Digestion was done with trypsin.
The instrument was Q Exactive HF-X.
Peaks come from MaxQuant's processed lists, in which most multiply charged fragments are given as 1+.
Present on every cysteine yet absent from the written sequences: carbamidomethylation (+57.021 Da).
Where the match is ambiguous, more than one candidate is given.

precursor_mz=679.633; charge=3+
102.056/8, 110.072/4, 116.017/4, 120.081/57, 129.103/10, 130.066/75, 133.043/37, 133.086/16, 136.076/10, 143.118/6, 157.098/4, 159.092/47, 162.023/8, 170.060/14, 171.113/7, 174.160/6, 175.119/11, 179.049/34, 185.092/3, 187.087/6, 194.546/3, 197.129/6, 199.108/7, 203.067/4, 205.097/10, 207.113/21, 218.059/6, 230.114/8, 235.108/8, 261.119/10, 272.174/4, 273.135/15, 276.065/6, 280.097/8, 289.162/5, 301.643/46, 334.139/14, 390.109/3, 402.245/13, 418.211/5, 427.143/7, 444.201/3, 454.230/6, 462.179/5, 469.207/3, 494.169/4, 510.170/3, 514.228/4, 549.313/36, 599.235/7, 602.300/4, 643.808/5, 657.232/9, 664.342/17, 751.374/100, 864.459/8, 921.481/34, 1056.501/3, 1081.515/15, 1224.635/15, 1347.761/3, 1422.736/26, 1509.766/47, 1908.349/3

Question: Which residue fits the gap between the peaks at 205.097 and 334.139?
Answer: The gap equals 129.042 and corresponds to glutamate (E), which has a residue mass of 129.043.

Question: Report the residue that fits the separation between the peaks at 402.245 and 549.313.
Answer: Delta = 147.068; match: phenylalanine (F) (residue mass 147.068).

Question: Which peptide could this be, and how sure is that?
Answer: FGEYCPTTCGISDFLNR
Confidence: confident

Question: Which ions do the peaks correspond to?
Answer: 102.056 imm(E) | 120.081 imm(F) | 133.043 imm(C(cam)) | 136.076 imm(Y) | 175.119 y1 | 187.087 b2-H2O | 205.097 b2 | 289.162 y2 | 334.139 b3 | 402.245 y3 | 510.170 internal GEYC | 549.313 y4 | 657.232 b5 | 664.342 y5 | 751.374 y6 | 864.459 y7 | 921.481 y8 | 1081.515 y9

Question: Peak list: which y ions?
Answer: y1, y2, y3, y4, y5, y6, y7, y8 and y9.